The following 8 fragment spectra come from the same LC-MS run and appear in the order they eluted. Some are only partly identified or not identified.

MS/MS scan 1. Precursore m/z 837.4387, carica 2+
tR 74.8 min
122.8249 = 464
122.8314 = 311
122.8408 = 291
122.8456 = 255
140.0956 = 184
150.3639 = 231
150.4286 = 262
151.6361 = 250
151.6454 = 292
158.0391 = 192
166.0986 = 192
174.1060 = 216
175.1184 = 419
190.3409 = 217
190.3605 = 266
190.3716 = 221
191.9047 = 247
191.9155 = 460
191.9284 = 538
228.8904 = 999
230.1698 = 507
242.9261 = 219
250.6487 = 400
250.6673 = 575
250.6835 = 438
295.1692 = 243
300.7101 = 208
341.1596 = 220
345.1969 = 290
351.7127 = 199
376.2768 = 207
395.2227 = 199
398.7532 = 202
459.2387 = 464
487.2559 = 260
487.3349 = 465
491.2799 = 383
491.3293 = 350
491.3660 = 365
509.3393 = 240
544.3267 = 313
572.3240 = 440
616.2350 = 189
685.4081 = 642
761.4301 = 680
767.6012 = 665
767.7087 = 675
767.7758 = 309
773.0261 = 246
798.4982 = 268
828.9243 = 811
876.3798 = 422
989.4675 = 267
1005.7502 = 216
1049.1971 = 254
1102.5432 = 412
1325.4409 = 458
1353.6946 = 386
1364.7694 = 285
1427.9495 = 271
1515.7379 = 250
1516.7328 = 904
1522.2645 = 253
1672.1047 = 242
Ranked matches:
1) [+229.1629]-N[+0.9840]NIILGNNETGER (0.95)
Error: +2.7 ppm
Fragment ions: 175.1184 (y1) | 876.3798 (y8) | 989.4675 (y9) | 1102.5432 (y10) | 345.1969 (b1) | 459.2387 (b2) | 572.3240 (b3) | 685.4081 (b4) | 798.4982 (b5) | 1353.6946 (b11-17) | 544.3267 (a3) | 828.9243 (precursor-17^2) | 230.1698 (cleaved tag)

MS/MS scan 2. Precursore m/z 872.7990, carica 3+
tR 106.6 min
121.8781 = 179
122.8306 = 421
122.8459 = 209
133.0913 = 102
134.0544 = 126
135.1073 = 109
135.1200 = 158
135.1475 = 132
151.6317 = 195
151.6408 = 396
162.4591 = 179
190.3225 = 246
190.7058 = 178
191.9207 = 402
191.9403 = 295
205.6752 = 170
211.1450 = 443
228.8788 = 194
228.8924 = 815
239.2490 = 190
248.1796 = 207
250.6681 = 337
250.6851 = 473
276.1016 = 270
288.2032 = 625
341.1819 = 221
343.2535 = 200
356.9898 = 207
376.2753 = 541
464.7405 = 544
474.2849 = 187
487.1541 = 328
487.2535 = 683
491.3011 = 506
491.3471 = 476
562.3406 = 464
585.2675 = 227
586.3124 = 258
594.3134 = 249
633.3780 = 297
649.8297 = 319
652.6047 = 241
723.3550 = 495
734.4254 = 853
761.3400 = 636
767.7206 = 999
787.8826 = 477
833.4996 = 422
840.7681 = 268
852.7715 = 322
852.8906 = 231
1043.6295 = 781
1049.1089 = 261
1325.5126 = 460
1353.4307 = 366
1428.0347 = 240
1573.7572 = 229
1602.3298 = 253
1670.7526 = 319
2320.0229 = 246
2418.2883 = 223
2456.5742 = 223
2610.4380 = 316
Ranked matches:
1) [+229.1629]-FVHAN[+0.9840]ELEQM[+15.9949]QPLVTAADK[+229.1629] (0.85)
Error: +3.1 ppm
Fragment ions: 376.2753 (y1) | 491.3011 (y2) | 562.3406 (y3) | 633.3780 (y4) | 734.4254 (y5) | 833.4996 (y6) | 1043.6295 (y8) | 464.7405 (b6^2) | 649.8297 (b9^2) | 723.3550 (b10^2) | 1573.7572 (b11)

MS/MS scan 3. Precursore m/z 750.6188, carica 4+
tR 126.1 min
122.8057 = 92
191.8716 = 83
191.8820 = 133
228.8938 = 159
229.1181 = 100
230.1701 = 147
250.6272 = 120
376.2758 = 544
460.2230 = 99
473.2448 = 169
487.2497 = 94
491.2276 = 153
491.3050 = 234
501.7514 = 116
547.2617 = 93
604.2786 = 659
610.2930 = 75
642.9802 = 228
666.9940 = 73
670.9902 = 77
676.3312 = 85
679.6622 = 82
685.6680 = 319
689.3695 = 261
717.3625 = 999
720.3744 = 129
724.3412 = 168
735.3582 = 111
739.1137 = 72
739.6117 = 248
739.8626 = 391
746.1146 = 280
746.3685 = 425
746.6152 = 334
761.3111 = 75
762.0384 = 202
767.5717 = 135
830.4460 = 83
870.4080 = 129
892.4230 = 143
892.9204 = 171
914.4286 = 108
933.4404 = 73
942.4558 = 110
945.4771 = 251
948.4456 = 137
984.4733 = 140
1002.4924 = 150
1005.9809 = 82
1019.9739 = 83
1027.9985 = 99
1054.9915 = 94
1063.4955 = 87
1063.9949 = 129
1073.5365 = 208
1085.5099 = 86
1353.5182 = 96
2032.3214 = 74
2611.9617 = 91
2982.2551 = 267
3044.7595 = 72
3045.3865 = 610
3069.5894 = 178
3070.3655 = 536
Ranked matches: no reliable match

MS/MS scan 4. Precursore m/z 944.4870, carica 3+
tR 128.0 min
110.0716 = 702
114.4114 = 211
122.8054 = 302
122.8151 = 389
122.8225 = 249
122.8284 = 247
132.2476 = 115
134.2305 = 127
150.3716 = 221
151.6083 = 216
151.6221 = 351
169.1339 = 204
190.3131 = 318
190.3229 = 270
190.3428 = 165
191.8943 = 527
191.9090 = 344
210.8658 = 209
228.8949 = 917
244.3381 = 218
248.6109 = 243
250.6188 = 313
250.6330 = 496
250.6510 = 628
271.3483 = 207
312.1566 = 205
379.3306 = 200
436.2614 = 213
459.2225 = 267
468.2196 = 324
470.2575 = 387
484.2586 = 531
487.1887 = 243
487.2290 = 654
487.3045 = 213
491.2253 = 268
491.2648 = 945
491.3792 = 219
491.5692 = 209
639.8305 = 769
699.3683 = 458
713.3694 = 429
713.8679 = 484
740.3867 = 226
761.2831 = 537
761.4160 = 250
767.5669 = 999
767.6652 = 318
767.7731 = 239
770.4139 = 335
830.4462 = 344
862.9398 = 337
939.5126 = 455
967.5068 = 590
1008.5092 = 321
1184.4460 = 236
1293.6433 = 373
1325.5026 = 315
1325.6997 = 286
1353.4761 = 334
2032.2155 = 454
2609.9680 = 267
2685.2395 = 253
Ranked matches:
1) [+229.1629]-IEEATGHPVDFIGEVSPSLGVHTGPG (0.90)
Error: +1.8 ppm
Fragment ions: 468.2196 (y5) | 1008.5092 (y11) | 1293.6433 (y14) | 830.4462 (b6) | 967.5068 (b7) | 484.2586 (b7^2) | 639.8305 (b10^2) | 713.3694 (b11^2) | 862.9398 (b14^2) | 939.5126 (a7) | 312.1566 (internal-PVD) | 459.2225 (internal-PVDF) | 110.0716 (imm(H)) | 713.8679 (b11^2+i)

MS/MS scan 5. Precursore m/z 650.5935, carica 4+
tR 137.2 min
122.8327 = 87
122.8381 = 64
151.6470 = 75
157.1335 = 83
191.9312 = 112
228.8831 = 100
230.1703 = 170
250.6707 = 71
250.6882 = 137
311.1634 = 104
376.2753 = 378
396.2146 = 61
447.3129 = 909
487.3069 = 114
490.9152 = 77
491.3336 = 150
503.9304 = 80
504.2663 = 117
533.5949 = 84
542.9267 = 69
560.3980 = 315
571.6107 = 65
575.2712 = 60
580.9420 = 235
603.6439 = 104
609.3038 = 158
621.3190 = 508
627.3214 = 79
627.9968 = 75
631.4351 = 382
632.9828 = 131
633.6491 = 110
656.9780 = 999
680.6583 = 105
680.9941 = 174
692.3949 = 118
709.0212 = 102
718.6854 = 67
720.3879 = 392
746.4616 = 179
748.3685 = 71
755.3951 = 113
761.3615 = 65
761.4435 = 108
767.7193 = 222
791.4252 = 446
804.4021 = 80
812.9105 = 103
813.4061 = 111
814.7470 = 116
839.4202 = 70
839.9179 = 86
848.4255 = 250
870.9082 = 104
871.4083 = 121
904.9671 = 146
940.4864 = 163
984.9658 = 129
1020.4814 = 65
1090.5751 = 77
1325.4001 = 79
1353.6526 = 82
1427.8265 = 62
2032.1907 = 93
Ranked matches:
1) [+229.1629]-YNGGVALADLQQENLDALAK[+229.1629] and a calcium ion in place of two protons (+37.947 Da), position not fixed by the fragments (0.90)
Fragment ions: 376.2753 (y1) | 447.3129 (y2) | 560.3980 (y3) | 631.4351 (y4) | 746.4616 (y5) | 755.3951 (y11^2) | 812.9105 (y12^2) | 848.4255 (y13^2) | 904.9671 (y14^2) | 940.4864 (y15^2) | 621.3190 (b4) | 720.3879 (b5) | 791.4252 (b6) | 1090.5751 (b9) | 839.4202 (y13-18^2) | 839.9179 (y13-17^2) | 692.3949 (a5) | 230.1703 (cleaved tag) | 813.4061 (y12^2+i)

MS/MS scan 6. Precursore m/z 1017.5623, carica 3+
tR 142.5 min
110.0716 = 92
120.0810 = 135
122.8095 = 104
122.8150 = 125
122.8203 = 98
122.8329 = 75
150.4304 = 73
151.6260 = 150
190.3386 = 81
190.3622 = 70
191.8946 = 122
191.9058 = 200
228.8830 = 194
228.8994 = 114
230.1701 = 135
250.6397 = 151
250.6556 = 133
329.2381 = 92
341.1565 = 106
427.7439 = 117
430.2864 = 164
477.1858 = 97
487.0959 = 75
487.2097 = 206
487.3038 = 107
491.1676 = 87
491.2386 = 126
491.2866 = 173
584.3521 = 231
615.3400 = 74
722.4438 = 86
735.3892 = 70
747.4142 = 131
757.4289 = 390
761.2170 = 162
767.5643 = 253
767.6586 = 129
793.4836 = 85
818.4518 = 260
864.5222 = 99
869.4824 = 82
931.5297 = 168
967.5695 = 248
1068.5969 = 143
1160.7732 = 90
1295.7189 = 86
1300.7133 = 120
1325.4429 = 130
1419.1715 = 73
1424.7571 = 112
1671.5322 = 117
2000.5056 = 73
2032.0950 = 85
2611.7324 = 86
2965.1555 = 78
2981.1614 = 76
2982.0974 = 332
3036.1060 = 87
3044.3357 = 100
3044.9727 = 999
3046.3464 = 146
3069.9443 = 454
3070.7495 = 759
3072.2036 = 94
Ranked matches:
1) [+229.1629]-VTPTEPLFGQIGGVELNHLAYPAQLR selected as M+1 (0.75)
2) [+229.1629]-VTPTEPLFGQ[+0.9840]IGGVELNHLAYPAQLR (0.10)
Either deamidation, or the instrument picked a heavier isotope.
Fragment ions (first sequence): 487.3038 (y4) | 584.3521 (y5) | 747.4142 (y6) | 818.4518 (y7) | 931.5297 (y8) | 1068.5969 (y9) | 1295.7189 (y11) | 1424.7571 (y12) | 329.2381 (b1) | 430.2864 (b2) | 757.4289 (b5) | 967.5695 (b7) | 110.0716 (imm(H)) | 120.0810 (imm(F)) | 230.1701 (cleaved tag)

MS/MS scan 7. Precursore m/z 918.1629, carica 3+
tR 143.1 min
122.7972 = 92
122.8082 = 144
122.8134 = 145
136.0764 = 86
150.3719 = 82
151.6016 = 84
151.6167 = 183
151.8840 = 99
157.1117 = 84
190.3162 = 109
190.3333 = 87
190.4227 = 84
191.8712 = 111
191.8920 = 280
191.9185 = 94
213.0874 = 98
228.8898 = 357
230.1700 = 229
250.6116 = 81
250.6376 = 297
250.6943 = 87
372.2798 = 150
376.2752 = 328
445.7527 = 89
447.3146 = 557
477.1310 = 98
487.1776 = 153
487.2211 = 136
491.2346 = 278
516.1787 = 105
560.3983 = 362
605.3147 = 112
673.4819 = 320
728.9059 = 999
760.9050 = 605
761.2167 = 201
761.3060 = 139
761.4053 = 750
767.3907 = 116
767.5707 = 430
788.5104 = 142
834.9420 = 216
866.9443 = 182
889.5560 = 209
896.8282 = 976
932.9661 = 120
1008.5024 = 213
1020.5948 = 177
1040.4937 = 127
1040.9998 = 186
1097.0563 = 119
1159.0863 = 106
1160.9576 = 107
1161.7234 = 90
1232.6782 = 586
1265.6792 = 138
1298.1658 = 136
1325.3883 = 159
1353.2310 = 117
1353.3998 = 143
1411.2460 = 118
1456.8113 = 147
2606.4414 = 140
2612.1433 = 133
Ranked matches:
1) [+229.1629]-M[+15.9949]IDRPLGTYLDPDMTDILAK[+229.1629] (0.99)
Error: +2.8 ppm
Fragment ions: 376.2752 (y1) | 447.3146 (y2) | 560.3983 (y3) | 673.4819 (y4) | 788.5104 (y5) | 889.5560 (y6) | 1020.5948 (y7) | 1232.6782 (y9) | 605.3147 (b3) | 760.9050 (b11^2) | 866.9443 (b13^2) | 1040.4937 (b16^2) | 1097.0563 (b17^2) | 1456.8113 (b11-64) | 896.8282 (precursor-64^3) | 136.0764 (imm(Y)) | 230.1700 (cleaved tag) | 761.4053 (b11^2+i) | 1040.9998 (b16^2+i)

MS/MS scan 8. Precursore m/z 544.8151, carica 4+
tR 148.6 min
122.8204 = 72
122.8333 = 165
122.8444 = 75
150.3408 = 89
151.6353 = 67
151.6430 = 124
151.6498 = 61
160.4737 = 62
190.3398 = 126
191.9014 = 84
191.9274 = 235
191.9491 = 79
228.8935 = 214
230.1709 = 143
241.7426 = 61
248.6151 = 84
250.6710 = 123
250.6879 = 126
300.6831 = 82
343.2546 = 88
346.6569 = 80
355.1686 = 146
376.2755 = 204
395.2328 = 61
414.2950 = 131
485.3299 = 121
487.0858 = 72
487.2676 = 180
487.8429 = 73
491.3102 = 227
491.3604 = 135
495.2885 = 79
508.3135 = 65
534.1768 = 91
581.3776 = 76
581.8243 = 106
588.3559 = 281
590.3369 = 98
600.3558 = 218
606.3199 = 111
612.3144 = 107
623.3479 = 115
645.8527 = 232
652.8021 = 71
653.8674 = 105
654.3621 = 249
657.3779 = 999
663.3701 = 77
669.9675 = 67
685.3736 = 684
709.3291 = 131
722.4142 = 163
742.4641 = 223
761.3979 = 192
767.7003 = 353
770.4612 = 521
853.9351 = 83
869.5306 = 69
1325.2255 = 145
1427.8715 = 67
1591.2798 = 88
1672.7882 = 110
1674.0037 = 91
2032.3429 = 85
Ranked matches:
1) [+229.1629]-LAADGLVQAIVLGNPDK[+229.1629] with an aluminium ion in place of three protons (+23.958 Da) (unlocalised) (0.90)
Fragment ions: 376.2755 (y1) | 612.3144 (y3) | 654.3621 (y10^2) | 343.2546 (b1) | 414.2950 (b2) | 485.3299 (b3) | 600.3558 (b4) | 657.3779 (b5) | 770.4612 (b6) | 869.5306 (b7) | 709.3291 (y4-17) | 355.1686 (y4-17^2) | 645.8527 (y10-17^2) | 742.4641 (a6) | 230.1709 (cleaved tag)

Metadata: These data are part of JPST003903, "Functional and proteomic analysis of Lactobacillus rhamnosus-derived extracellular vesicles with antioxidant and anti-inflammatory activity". The material is from Lacticaseibacillus rhamnosus. The study compares the proteomes of naturally secreted extracellular vesicles (EVs) and artificially generated cell-derived vesicles (CDVs) from a water kefir isolate of Lactobacillus rhamnosus. The vesicle types were also compared in antioxidant and anti-inflammatory cell assays. Six samples were TMT 6-plex labelled and pooled into one LC-MS/MS run. Conditions of this sample: strain: BS-Pro-8 (KCTC 15876BP); material: bacterial vesicles (extracellular vesicles and cell-derived vesicles, pooled); method: TMT 6-plex, nano-LC C18, Orbitrap Exploris 480; tmt channels: extracellular vesicles and cell-derived vesicles. Digestion enzyme: trypsin. Fragmentation was done with HCD.